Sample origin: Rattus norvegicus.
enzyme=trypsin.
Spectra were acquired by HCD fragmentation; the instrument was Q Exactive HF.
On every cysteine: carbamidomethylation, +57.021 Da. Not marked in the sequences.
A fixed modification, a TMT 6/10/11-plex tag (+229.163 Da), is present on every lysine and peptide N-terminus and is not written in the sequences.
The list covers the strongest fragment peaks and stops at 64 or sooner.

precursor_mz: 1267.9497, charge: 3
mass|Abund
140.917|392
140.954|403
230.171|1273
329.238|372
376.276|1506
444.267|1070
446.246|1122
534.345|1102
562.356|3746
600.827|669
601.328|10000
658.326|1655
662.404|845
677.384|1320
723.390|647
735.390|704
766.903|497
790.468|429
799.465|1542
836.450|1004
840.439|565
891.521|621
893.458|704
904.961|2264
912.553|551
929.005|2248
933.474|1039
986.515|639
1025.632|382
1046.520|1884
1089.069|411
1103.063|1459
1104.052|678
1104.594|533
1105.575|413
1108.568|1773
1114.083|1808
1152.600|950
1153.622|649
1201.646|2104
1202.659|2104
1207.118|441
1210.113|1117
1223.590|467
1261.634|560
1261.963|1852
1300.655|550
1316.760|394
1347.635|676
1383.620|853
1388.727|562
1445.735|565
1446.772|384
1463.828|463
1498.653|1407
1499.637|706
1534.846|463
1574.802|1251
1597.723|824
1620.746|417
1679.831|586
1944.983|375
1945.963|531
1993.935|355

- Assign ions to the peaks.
  376.276 (y1), 562.356 (y2), 677.384 (y3), 790.468 (y4), 891.521 (y5), 1108.568 (y7), 1223.590 (y8), 1383.620 (y9), 1498.653 (y10), 1597.723 (y11), 1993.935 (y15), 446.246 (b2), 658.326 (b4), 1201.646 (b7), 601.328 (b7++), 723.390 (b9++), 766.903 (b10++), 840.439 (b11++), 904.961 (b12++), 933.474 (b13++), 1046.520 (b15++), 1103.063 (b16++), 1152.600 (b17++), 1210.113 (b18++), 1347.635 (b20++), 1620.746 (b25++), 1944.983 (b14-H2O), 1945.963 (b14-NH3), 230.171 (cleaved tag), 1202.659 (b7 13C)

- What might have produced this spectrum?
  SEPDKADPFSFEGPEIVDCDGCTIDWK
ID confidence: 99%

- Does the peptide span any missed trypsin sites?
  After K5; 1 in total.

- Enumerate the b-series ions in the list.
  b2, b4, b7, b9, b10, b11, b12, b13, b15, b16, b17, b18, b20 and b25.

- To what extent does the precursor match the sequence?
  Taking 1267.9459 as the calculated m/z, the error equals +3.0 ppm.

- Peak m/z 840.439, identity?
  Assignment for m/z 840.439: b11++, i.e. the first 11 residues (SEPDKADPFSF), charge 2+.